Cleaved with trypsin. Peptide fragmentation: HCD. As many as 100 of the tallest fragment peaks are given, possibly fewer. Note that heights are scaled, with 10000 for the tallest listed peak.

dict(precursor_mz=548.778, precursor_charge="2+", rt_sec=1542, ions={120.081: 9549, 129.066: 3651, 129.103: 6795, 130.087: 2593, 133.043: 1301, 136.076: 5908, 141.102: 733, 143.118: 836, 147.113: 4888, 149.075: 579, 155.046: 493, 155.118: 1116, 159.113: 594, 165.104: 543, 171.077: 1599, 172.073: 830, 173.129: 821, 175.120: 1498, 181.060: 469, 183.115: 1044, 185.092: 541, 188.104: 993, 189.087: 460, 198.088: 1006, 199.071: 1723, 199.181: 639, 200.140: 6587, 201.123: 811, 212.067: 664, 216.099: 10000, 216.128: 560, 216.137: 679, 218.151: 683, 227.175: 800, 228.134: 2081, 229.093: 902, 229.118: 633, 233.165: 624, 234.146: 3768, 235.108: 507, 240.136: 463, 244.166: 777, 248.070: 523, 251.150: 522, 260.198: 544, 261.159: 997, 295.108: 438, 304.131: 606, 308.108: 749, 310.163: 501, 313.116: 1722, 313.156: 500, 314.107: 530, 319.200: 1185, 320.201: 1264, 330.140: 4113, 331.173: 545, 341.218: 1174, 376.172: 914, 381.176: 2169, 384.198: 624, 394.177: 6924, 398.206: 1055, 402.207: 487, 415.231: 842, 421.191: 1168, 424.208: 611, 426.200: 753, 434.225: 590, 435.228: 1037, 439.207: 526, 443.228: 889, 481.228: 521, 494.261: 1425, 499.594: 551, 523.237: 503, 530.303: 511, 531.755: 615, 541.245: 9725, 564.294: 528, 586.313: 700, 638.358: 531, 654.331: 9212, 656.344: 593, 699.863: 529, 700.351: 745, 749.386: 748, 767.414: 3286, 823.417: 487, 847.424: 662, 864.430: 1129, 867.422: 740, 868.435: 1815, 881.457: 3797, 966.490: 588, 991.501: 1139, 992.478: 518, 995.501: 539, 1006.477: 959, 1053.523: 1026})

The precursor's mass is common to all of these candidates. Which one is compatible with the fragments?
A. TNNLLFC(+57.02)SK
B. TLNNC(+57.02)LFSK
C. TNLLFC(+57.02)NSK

A = TNNLLFC(+57.02)SK. Looking at matched b and y ions, we get 11 for A, 5 for B and 5 for C.

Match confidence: 0.99
Peak annotations:
216.099	b2
541.245	y4
120.081	imm F
654.331	y5
394.177	y3
129.103	y1-18
200.140	NL-28 internal
147.113	y1
330.140	b3
881.457	y7
234.146	y2
767.414	y6
130.087	y1-17
228.134	NL internal
199.071	b2-17
313.116	b3-17
133.043	imm C(cam)
341.218	NLL internal
421.191	LFC(+57.02) internal
864.430	y7-17
198.088	b2-18
261.159	LF internal
188.104	a2
229.093	NN internal
443.228	b4
415.231	a4
227.175	LL internal
426.200	b4-17
308.108	FC(+57.02) internal
216.137	y2-18
199.181	LL-28 internal
233.165	LF-28 internal
995.501	y8
248.070	C(+57.02)S internal
523.237	y4-18